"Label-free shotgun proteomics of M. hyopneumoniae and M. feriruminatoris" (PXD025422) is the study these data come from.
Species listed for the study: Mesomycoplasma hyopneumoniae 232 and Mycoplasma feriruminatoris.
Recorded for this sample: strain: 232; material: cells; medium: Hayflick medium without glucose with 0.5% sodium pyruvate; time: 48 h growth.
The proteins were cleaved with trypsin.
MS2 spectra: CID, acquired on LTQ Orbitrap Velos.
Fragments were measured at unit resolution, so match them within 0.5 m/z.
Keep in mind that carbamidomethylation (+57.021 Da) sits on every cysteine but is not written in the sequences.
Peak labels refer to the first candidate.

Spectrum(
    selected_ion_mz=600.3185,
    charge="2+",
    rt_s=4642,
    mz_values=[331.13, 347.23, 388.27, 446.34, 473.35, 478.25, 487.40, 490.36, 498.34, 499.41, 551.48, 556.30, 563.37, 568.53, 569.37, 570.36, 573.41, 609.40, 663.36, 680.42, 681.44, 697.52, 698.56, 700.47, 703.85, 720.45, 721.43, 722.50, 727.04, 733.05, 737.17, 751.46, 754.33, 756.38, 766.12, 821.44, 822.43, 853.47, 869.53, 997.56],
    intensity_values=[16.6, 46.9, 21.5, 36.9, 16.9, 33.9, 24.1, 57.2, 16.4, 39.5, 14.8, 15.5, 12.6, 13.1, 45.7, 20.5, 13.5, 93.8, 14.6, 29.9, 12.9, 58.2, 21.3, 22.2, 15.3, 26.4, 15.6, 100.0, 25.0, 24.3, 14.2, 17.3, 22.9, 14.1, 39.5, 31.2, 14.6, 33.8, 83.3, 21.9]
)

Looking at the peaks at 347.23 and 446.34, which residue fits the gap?
Spacing 99.11 -> valine (V), residue mass 99.07.

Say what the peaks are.
| m/z | ion |
|---|---|
| 347.23 | y3 |
| 446.34 | y4 |
| 609.40 | y5 |
| 722.50 | y6 |
| 869.53 | y7 |
| 997.56 | y8 |
| 499.41 | y8²⁺ |
| 331.13 | b3 |
| 478.25 | b4 |
| 754.33 | b6 |
| 853.47 | b7 |
| 563.37 | a5 |

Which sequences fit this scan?
SDQFLYVSLK (confidence 99%)

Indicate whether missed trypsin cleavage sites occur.
No missed sites.

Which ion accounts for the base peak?
The signal at m/z 722.50 is annotated y6: the last 6 residues (LYVSLK), charge 1+.

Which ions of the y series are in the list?
y3, y4, y5, y6, y7 and y8.

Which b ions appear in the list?
b3, b4, b6 and b7.